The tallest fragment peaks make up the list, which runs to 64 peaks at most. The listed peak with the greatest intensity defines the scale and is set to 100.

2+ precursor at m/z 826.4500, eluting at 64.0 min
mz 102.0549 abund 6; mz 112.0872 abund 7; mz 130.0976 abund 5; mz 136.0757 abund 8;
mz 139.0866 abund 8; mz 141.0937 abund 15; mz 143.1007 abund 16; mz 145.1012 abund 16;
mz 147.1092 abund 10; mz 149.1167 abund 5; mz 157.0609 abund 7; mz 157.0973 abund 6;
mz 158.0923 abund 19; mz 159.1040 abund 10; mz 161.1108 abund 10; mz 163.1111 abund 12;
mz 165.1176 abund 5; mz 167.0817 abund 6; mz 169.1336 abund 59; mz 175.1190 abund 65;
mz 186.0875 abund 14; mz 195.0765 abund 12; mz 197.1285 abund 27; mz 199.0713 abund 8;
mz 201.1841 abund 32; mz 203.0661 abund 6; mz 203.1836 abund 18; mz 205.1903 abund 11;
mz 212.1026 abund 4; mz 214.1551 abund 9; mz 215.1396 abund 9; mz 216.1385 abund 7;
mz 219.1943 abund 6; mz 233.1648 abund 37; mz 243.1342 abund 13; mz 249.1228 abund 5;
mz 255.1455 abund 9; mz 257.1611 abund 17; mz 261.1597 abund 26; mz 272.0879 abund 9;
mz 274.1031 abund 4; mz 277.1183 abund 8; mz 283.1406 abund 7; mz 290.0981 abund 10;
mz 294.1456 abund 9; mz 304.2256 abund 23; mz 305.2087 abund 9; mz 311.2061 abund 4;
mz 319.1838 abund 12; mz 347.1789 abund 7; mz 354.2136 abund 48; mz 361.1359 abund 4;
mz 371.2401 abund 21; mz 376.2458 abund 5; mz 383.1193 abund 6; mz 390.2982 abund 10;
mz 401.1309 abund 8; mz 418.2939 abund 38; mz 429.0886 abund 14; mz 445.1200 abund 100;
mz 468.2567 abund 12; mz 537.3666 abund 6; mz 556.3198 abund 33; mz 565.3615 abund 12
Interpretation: [iTRAQ8plex]-LFLESSDANPVR - 0.90
PTMs: an iTRAQ 8-plex tag on the N-terminus | Formula: C66[13C]7H118N19[15N]O23 | Calculated monoisotopic mass: 1650.8884 Da | Intensity explained: 34% | Backbone bonds with an ion: 5 of 11 | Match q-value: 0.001 | Source protein: Midasin (Mdn1, A0A0G2K9L9) | Protein positions: 126-137 | Order not shown by the fragments: L3-D7, A8-N9, P10-V11
Ions assigned: immonium E (102.0549), immonium R-NH3 (112.0872), y1-NH3 (158.0923), y1 (175.1190), y2-NH3 (257.1611), int(SSD-H2O) (272.0879), int(SDA) (274.1031), int(ANP) (283.1406), int(SSD) (290.0981), whole tag (305.2087), y3-NH3 (354.2136), int(SSDA) (361.1359), y3 (371.2401), a1 (390.2982), b1 (418.2939), y4-NH3 (468.2567), a2 (537.3666), y5 (556.3198), b2 (565.3615)

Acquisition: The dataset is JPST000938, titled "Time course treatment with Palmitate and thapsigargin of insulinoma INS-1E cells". The sample material stems from Rattus rattus. The proteins underwent trypsin digestion. MS instrument: LTQ Orbitrap Velos | fragmentation: HCD.